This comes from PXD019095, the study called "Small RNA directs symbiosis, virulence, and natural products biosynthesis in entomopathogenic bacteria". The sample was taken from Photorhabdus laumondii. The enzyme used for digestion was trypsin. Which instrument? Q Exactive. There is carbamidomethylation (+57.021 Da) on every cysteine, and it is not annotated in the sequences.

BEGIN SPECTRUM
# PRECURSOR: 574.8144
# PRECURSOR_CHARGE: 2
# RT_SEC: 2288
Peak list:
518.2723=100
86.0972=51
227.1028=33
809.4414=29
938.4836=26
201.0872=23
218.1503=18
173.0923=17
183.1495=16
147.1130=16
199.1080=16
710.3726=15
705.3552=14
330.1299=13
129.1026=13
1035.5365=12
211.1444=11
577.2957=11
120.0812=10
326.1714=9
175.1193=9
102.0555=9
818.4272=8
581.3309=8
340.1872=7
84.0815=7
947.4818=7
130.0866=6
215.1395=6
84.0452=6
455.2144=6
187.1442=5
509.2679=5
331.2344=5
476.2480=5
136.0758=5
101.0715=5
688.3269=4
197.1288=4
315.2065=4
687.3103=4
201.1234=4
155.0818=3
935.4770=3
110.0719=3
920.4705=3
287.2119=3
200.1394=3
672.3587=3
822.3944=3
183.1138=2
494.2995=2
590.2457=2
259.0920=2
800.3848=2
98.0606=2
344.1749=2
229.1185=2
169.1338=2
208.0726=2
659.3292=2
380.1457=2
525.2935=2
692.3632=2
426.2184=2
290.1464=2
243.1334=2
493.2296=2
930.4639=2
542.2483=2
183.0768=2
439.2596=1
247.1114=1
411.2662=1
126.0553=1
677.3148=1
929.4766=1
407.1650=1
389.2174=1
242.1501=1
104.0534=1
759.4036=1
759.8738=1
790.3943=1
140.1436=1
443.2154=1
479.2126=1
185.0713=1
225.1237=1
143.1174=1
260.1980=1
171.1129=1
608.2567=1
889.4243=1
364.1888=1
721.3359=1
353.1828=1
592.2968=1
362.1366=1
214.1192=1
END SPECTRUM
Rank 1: LPEVESYIAK
Certainty: 0.99
Chemical formula: C53H85N11O17
Monoisotopic mass: 1147.6125 Da
Precursor error: +1.5 ppm
Intensity explained: 67%
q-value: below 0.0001
Protein: Selenide, water dikinase (selD, Q7N406)
Position in protein: 257-266
Ion assignments:
y1+	147.1130
y2+	218.1503
y3+	331.2344
y4+	494.2995
y5+	581.3309
y6+	710.3726
y7+	809.4414
y8+	938.4836
y9+	1035.5365
y9++	518.2723
b2+	211.1444
b3+	340.1872
b4+	439.2596
y1-H2O+	129.1026
y1-NH3+	130.0866
y2-H2O+	200.1394
y2-NH3+	201.1234
y6-H2O+	692.3632
y8-H2O+	920.4705
y9-H2O++	509.2679
b7-H2O+	800.3848
a2+	183.1495
a4+	411.2662
internal PE-CO	199.1080
internal PE	227.1028
internal EV	229.1185
internal PEV	326.1714
internal ESY-H2O	362.1366
internal SYI	364.1888
internal ESY	380.1457
internal PEVE	455.2144
internal VESY	479.2126
internal ESYI	493.2296
internal PEVES	542.2483
E-H2O immonium	84.0452
K-NH3 immonium	84.0815
L/I immonium	86.0972
E immonium	102.0555
Y immonium	136.0758